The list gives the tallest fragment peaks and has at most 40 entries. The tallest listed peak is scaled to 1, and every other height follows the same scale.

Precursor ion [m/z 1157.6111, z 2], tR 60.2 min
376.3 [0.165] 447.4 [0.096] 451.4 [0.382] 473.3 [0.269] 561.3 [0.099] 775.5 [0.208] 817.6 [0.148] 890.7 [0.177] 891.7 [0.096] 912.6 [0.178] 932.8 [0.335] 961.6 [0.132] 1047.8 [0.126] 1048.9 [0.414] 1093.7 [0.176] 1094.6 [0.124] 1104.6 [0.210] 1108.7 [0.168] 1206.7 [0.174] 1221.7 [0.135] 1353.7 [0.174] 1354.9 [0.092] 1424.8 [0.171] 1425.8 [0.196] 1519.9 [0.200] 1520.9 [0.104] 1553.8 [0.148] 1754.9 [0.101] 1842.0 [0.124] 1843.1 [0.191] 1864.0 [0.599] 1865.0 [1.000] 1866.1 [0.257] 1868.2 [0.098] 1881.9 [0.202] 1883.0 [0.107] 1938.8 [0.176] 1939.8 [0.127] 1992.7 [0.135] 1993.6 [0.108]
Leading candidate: (+304.21)-AANSLEAFIFETQDK(+304.21) and a sodium ion in place of a proton (+21.982 Da), position not fixed by the fragments, 90%
Source protein: Hypoxia up-regulated protein 1 (Hyou1, Q63617)
Measured neutral mass: 2313.208 Da
Ion assignments: 376.3 [b1]; 447.4 [b2]; 451.4 [y1]; 561.3 [b3]; 890.7 [b6]; 891.7 [b6 M+1]; 961.6 [b7]; 1093.7 [y6]; 1094.6 [y6 M+1]; 1108.7 [b8]; 1206.7 [y7]; 1221.7 [b9]; 1353.7 [y8]; 1354.9 [y8 M+1]; 1424.8 [y9]; 1519.9 [b11]; 1520.9 [b11 M+1]; 1553.8 [y10]; 1864.0 [b14]

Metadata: The specimen is from Rattus rattus. Conditions of this sample: material: INS-1E insulinoma cells; strain: INS-1E. Cleaved with trypsin. Mass spectrometer LTQ Orbitrap Velos, fragmentation CID. Fragment m/z values are accurate only to about 0.5.